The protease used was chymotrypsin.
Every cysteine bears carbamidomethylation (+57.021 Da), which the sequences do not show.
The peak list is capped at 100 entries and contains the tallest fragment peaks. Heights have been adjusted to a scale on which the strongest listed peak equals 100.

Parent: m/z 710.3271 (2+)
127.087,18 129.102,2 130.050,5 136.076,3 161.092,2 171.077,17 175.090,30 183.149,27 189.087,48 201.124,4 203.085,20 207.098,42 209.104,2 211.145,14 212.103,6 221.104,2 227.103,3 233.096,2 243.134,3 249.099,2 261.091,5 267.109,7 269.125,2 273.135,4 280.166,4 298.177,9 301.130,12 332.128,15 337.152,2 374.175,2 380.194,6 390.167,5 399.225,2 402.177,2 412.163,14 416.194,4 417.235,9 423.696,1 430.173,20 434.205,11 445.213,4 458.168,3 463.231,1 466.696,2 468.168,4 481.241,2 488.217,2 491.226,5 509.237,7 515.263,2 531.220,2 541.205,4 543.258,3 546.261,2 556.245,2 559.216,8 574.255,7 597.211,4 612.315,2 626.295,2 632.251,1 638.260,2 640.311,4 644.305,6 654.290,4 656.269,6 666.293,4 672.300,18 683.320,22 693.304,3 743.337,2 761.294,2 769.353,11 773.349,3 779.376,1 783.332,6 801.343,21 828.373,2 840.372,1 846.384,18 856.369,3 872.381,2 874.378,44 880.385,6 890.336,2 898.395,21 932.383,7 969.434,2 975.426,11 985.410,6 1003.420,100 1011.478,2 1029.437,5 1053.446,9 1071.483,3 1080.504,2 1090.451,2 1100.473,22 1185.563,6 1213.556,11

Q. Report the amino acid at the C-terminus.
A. T, threonine.

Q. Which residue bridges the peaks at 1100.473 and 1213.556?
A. The observed gap, 113.083, agrees with the residue mass of leucine or isoleucine (L/I), 113.084.

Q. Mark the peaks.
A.
  207.10 y2
  417.24 y4
  203.09 b2
  332.13 b3
  445.21 b4
  574.26 b5
  874.38 b7
  1003.42 b8
  1100.47 b9
  1213.56 b10
  189.09 y2-H2O
  399.23 y4-H2O
  556.25 b5-H2O
  693.30 b6-H2O
  856.37 b7-H2O
  985.41 b8-H2O
  175.09 a2
  546.26 a5
  846.38 a7
  975.43 a8
  1185.56 a10
  183.15 internal-PI-CO
  201.12 internal-IS
  211.15 internal-PI
  227.10 internal-EP
  233.10 internal-ME-CO
  243.13 internal-EL
  249.10 internal-EH-H2O
  261.09 internal-ME
  267.11 internal-EH
  273.14 internal-HY-CO
  280.17 internal-PIS-H2O
  298.18 internal-PIS
  301.13 internal-HY
  374.18 internal-MEL
  380.19 internal-LEH
  390.17 internal-YEP
  412.16 internal-EHY-H2O
  430.17 internal-EHY
  509.24 internal-ELEH
  543.26 internal-LEHY
  559.22 internal-EHYE
  136.08 immonium Y

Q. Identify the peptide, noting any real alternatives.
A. {"AMELEHYEPIST": "99%"}

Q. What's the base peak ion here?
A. m/z: 1003.420 | Ion: b8 | Description: the first 8 residues (AMELEHYE), charge 1+

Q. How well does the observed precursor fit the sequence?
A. With a calculated m/z of 710.3267, the error comes to +0.6 ppm.

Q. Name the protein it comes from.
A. Multifunctional fusion protein (alh-6, G5EC31), residues 177 to 188.

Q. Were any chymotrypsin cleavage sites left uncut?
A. After L4 and Y7; 2 in total.